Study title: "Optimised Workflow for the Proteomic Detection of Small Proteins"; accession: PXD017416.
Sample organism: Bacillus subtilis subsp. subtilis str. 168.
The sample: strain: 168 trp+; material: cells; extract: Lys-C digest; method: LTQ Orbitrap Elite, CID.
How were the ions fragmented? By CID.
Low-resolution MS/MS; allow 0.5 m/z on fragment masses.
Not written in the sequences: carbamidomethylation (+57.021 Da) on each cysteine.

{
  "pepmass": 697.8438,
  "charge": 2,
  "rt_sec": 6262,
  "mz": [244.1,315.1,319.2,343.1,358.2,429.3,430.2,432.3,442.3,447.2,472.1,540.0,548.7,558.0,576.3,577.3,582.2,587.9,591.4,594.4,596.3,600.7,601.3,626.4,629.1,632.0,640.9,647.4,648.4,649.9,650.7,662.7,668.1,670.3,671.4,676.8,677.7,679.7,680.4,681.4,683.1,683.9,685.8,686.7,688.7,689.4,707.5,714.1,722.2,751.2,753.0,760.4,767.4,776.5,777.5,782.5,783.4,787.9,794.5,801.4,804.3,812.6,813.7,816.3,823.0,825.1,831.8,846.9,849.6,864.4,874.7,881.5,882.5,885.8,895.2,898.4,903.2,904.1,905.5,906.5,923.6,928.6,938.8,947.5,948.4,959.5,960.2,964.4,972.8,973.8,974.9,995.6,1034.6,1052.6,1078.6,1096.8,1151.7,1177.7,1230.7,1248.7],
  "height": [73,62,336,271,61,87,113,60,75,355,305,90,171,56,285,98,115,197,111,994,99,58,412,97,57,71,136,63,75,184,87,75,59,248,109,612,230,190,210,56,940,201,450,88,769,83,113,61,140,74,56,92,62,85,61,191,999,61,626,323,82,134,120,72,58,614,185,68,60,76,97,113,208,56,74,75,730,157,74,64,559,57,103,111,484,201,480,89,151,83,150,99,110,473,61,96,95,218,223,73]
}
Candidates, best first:
#1 [Carbamyl]-AEVEESIFQTAK	90%
Modified residues: carbamylation on the N-terminus
Theoretical neutral mass: 1393.6725 Da
Cleavages seen: 11 of 11
Protein: Asparagine--tRNA ligase (asnS, P39772)
Location: 50-61
Protein's organism: Bacillus subtilis
Observed mass: 1393.673 Da
Assignments: y3 +TAK at 319.2; y4 +Q at 447.2; y5 +F at 594.4; y6 +I at 707.5; y7 +S at 794.5; y8 +E at 923.6; y9 +E at 1052.6; y10 +V at 1151.7; y11++ +E at 640.9; b2 +[Carbamyl]-AE at 244.1; b3 +V at 343.1; b4 +E at 472.1; b5 +E at 601.3; b7 +SI at 801.4; b8 +F at 948.4; b10 +QT at 1177.7; b11 +A at 1248.7; y4-H2O at 429.3; y4-NH3 at 430.2; y7-H2O at 776.5; y8-H2O at 905.5; b6-H2O at 670.3; b7-H2O at 783.4; b11-H2O at 1230.7; a3 at 315.1; y10++ or y5-H2O at 576.3; p-H2O++ at 688.7; b6-H2O isotope at 671.4